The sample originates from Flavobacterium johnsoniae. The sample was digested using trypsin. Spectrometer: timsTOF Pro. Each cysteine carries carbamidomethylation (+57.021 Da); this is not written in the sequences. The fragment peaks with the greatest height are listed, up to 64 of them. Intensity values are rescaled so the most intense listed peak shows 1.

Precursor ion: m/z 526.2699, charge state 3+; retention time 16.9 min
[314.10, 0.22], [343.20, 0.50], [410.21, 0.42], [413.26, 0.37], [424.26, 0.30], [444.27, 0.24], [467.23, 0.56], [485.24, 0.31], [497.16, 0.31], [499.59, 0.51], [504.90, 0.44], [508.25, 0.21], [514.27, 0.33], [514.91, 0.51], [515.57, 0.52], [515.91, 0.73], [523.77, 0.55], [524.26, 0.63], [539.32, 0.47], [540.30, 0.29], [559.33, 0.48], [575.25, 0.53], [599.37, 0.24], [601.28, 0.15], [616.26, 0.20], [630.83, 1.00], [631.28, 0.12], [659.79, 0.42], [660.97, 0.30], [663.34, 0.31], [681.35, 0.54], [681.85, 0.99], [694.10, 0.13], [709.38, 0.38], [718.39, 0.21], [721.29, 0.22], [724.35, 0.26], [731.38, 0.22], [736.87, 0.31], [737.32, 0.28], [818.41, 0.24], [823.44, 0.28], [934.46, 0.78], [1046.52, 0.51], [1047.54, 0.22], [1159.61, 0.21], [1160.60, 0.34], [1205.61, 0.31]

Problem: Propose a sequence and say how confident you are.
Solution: SQTTILDSGDQQKR 0.99

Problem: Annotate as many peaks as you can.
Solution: 467.23 y8^2; 523.77 y9^2; 559.33 y4; 630.83 y11^2; 681.35 y12^2; 731.38 y6; 736.87 y13-NH3^2; 818.41 y7; 1046.52 y9; 1159.61 y10